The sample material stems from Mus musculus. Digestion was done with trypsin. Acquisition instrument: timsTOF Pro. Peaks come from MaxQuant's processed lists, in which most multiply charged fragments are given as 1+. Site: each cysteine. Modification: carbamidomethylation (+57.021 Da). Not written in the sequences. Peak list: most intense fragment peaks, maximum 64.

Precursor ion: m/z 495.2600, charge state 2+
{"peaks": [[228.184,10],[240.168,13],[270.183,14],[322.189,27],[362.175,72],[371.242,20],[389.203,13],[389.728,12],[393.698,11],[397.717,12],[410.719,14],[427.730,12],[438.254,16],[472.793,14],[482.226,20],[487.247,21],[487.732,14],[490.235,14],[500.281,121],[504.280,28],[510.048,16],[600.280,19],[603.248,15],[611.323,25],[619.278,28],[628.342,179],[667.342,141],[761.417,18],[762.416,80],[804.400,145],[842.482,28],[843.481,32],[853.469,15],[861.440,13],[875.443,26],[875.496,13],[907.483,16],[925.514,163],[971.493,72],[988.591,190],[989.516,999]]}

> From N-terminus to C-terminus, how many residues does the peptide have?
A total of 7 residues.

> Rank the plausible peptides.
M(ox)K(hib)QEPVR
Match probability: 90%

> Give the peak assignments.
989.52 → p
628.34 → y5
500.28 → y4
362.18 → b2
619.28 → b4
842.48 → y6
611.32 → y5-NH3
371.24 → y3
490.24 → b3